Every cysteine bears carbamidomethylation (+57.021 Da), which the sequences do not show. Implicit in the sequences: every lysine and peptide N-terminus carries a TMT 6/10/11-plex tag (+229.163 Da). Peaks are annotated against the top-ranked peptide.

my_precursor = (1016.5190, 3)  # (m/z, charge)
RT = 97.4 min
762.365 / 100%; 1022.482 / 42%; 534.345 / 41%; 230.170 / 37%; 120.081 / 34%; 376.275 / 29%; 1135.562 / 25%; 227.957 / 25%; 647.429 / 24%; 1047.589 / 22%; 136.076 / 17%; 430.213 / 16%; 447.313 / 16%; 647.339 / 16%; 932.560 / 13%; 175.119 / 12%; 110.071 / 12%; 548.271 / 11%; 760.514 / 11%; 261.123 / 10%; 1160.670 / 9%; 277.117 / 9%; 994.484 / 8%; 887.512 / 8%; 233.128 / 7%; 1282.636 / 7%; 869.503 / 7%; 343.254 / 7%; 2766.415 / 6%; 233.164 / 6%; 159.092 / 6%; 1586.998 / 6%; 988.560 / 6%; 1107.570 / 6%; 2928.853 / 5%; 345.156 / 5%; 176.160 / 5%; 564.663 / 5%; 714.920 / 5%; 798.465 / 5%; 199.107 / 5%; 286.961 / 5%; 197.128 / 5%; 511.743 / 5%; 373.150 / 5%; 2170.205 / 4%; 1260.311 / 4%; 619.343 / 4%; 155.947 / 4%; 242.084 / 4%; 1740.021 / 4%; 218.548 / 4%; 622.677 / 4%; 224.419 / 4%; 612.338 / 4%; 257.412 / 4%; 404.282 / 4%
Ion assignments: y_1 at 376.275 | y_2 at 447.313 | y_3 at 534.345 | y_4 at 647.429 | y_5 at 760.514 | y_7 at 932.560 | y_8 at 1047.589 | y_9 at 1160.670 | b_3 at 548.271 | b_4 at 647.339 | b_5 at 762.365 | b_7 at 1022.482 | b_8 at 1135.562 | b_9 at 1282.636 | a_4 at 619.343 | a_7 at 994.484 | a_8 at 1107.570 | internal PY-CO at 233.128 | internal PY at 261.123 | internal FE at 277.117 | imm F at 120.081 | imm Y at 136.076 | tag ion at 230.170
Leading candidate: GCTVDPYLFENFNTIDGDILSAK (0.99)
Modified residues: only the fixed ones
Mass error: -0.4 ppm
Bonds covered: 14 of 22
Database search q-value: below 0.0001
Source protein: GH08941p (qsm, Q7K3W4)
Residues: 245-267
Organism: Drosophila melanogaster
Neutral mass: 3046.535 Da
Residues the ladder does not order: G1-T3, P6-Y7, E10-T14, G17-D18

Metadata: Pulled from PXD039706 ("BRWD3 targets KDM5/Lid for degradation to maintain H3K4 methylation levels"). Source species: Drosophila melanogaster. Proteins were digested with trypsin. The instrument was Orbitrap Fusion, and the fragmentation method was HCD.